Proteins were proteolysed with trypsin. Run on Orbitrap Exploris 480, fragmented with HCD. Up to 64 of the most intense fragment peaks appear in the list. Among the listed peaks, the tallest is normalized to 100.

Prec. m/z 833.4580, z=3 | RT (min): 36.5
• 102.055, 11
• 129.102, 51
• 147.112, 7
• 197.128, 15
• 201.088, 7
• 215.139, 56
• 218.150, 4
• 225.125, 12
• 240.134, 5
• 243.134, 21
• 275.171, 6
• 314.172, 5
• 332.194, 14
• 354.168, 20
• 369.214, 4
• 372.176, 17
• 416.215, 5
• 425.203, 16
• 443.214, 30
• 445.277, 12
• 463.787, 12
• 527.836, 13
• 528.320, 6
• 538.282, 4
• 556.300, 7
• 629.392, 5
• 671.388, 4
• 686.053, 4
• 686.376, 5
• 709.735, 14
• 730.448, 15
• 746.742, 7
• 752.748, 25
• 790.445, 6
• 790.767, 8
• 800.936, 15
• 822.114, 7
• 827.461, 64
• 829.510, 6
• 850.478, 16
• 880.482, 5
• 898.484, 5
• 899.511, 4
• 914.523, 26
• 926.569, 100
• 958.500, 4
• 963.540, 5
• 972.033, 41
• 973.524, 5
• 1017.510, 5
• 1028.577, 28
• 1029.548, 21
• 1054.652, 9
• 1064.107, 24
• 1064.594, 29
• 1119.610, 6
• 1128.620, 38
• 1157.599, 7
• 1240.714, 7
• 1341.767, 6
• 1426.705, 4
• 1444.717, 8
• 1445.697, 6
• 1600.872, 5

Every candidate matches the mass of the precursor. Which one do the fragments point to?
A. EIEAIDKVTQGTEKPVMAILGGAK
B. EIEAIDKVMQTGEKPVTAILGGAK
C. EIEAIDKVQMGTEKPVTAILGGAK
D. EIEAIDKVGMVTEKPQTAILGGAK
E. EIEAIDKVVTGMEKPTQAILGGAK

Best fit: B
Ion matches (b and y): 20 for A, 31 for B, 29 for C, 20 for D and 19 for E.

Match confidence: very strong
Explained peaks: 102.055 is a1, 129.102 is y1-18, 147.112 is y1, 197.128 is PV internal, 201.088 is EA internal, 215.139 is a2, 218.150 is y2, 225.125 is b2-18, 243.134 is b2, 275.171 is y3, 314.172 is IEA internal, 332.194 is y4, 354.168 is b3-18, 369.214 is PVTA internal, 372.176 is b3, 416.215 is TGEK internal, 425.203 is b4-18, 443.214 is b4, 445.277 is y5, 463.787 is y10^2, 527.836 is y11^2, 538.282 is b5-18, 556.300 is b5, 629.392 is y7, 671.388 is y14^2, 709.735 is y21^3, 730.448 is y8, 752.748 is y22^3, 790.445 is y23^3, 800.936 is y16^2, 827.461 is parent-18^3, 829.510 is y9, 850.478 is y17^2, 880.482 is b8-18, 898.484 is b8, 914.523 is y18^2, 926.569 is y10, 963.540 is y19-17^2, 972.033 is y19^2, 1028.577 is y20^2, 1029.548 is b9, 1054.652 is y11, 1064.107 is y21^2, 1119.610 is y22-18^2, 1128.620 is y22^2, 1157.599 is b10, 1240.714 is y13, 1341.767 is y14, 1426.705 is b13-18, 1444.717 is b13, 1600.872 is y16